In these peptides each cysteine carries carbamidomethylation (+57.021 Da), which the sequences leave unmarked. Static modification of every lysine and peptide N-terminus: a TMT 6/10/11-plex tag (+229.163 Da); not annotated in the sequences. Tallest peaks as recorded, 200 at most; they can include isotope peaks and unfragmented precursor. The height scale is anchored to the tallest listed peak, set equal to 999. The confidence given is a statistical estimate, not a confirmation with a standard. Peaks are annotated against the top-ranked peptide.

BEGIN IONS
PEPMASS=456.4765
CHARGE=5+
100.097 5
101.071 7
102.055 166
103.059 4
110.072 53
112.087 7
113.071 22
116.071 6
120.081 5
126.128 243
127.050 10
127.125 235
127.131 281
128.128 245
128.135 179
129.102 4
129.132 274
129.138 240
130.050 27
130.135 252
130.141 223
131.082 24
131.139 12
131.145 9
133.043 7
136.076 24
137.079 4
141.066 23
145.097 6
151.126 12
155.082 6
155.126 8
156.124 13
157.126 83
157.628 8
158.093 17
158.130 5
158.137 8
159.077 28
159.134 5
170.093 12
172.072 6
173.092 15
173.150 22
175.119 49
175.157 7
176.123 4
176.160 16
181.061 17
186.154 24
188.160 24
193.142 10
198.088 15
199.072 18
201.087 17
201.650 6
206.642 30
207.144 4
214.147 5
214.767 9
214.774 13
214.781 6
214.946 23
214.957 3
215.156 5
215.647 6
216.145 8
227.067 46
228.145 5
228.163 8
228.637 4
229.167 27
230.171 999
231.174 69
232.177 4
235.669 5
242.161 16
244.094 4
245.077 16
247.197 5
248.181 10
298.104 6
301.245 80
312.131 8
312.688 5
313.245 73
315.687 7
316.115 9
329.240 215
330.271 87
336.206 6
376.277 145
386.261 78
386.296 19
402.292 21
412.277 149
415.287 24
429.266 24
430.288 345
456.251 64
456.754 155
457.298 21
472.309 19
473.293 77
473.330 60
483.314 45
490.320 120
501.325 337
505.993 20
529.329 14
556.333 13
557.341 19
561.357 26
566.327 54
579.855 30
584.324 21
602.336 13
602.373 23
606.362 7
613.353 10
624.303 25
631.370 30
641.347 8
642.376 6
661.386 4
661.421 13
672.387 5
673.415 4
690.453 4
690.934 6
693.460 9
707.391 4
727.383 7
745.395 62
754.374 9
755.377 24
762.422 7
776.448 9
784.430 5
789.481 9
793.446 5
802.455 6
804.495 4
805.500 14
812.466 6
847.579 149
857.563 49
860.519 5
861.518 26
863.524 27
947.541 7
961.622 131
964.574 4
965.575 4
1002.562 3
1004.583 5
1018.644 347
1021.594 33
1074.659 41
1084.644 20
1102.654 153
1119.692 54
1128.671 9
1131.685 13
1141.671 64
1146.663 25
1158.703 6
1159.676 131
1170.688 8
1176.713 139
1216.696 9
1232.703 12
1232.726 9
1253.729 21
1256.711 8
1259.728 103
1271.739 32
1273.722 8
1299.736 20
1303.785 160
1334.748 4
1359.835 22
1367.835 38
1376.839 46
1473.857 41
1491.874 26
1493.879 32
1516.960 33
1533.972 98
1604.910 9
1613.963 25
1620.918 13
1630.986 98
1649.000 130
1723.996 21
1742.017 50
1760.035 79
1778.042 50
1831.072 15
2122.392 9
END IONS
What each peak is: y1 376.277; y2 490.320; y3 847.579; y4 961.622; y5 1018.644; y6 1119.692; y7 1176.713; y8 1533.972; y9 1649.000; y10 1778.042; b1 329.240; b2 430.288; b3 501.325; b5 745.395; b6 1102.654; b7 1159.676; y2-H2O 472.309; y2-NH3 473.293; y7-H2O 1158.703; y7-H2O 2+ 579.855; y9-H2O 1630.986; y10-H2O 1760.035; y11-H2O 1831.072; b2-H2O 412.277; b3-H2O 483.314; b5-H2O 727.383; b6-H2O 1084.644; b7-H2O 1141.671; b9-H2O 1299.736; b10-H2O 2+ 707.391; a1 301.245; a2 402.292; a3 473.330; a6 1074.659; a7 1131.685; internal GT-CO 131.082; internal GT-H2O 141.066; internal TA-CO 145.097; internal TA-H2O 155.082; internal GT 159.077; internal GN 172.072; internal TA 173.092; internal AE 201.087; internal ED-H2O 227.067; internal ED 245.077; internal AED-H2O 298.104; internal AED 316.115; internal KG 415.287; internal GNK 529.329; internal EDK-H2O 584.324; internal EDK 602.336; immonium E 102.055; cleaved tag 230.171; reporter 126.128; reporter 127.125; reporter 127.131; reporter 128.128; reporter 128.135; reporter 129.132; reporter 129.138; reporter 130.135; reporter 130.141; reporter 131.139; reporter 131.145; immonium E isotope 103.059; cleaved tag isotope 231.174; cleaved tag 2nd isotope 232.177
Interpretation: VTAEDKGTGNKNK
Assignment confidence: 99%
Not ruled out: n/a
Modifications: only the fixed ones; Theoretical neutral mass: 2277.3464 Da; Precursor error: -0.1 ppm; Cleavages seen: 12 of 12; Protein match: Endoplasmic reticulum chaperone BiP (HSPA5, P11021); Residues: 511-523; Precursor neutral mass: 2277.346 Da

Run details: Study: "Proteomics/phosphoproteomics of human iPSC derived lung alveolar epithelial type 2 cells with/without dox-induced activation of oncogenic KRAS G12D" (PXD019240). Organism of origin: Homo sapiens. Protein cleavage by trypsin. Instrument of acquisition: Q Exactive HF-X. Peaks come from MaxQuant's processed lists, in which most multiply charged fragments are given as 1+.